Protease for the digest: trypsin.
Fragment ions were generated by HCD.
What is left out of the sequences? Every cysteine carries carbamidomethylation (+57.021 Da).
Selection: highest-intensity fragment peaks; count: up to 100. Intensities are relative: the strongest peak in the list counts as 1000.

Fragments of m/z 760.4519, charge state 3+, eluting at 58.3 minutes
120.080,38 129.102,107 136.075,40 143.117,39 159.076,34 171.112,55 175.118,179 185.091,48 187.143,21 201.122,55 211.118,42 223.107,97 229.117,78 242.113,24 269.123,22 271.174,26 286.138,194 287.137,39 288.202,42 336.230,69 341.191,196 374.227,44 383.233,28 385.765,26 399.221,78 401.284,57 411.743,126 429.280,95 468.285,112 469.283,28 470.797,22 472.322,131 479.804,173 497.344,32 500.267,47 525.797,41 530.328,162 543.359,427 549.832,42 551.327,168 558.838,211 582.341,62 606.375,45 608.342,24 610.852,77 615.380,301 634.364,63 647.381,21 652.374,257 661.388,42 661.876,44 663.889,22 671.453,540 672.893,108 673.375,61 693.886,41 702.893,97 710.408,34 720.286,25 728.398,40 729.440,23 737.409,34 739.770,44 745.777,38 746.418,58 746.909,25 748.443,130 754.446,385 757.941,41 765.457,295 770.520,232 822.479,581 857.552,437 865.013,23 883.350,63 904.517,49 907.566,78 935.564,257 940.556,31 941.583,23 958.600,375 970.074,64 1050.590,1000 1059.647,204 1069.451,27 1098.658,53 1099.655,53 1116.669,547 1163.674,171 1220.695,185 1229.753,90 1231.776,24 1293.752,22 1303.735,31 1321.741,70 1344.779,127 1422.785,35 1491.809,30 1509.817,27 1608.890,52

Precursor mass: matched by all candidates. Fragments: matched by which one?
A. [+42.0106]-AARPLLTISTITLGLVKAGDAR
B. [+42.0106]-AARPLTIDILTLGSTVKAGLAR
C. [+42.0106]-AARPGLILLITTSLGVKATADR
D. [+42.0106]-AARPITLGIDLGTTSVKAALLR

The answer is D, [+42.0106]-AARPITLGIDLGTTSVKAALLR. b and y ions matched in the spectrum: 9 for A, 10 for B, 5 for C and 46 for D.

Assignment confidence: 99%
Ions assigned:
internal LG-CO: 143.117
internal GT: 159.076
internal LG: 171.112
y1: 175.118
b2: 185.091
internal ID-CO: 201.122
internal ID: 229.117
y2-NH3: 271.174
internal GID: 286.138
y2: 288.202
y6++: 336.230
b3: 341.191
b7-H2O++: 374.227
b7++: 383.233
y7++: 385.765
internal LGID: 399.221
y3: 401.284
b8++: 411.743
y8++: 429.280
b9++: 468.285
y9-H2O++: 470.797
y4: 472.322
y9++: 479.804
b10++: 525.797
y10++: 530.328
y5: 543.359
y11-H2O++: 549.832
b5: 551.327
y11++: 558.838
b11++: 582.341
y12-H2O++: 606.375
b12++: 610.852
y12++: 615.380
b6-H2O: 634.364
b6: 652.374
y13-H2O++: 663.889
y6: 671.453
y13++: 672.893
b14-H2O++: 702.893
y14++: 729.440
parent-H2O+++: 754.446
y15++: 757.941
b7: 765.457
y7: 770.520
b8: 822.479
y8: 857.552
y17++: 865.013
b18++: 904.517
a9: 907.566
b9: 935.564
y9: 958.600
y19++: 970.074
b10: 1050.590
y10: 1059.647
y11-H2O: 1098.658
y11-H2O M+1: 1099.655
y11: 1116.669
b11: 1163.674
b12: 1220.695
y12: 1229.753
a13: 1293.752
b13-H2O: 1303.735
b13: 1321.741
y13: 1344.779
b14: 1422.785
b15-H2O: 1491.809
b15: 1509.817
b16: 1608.890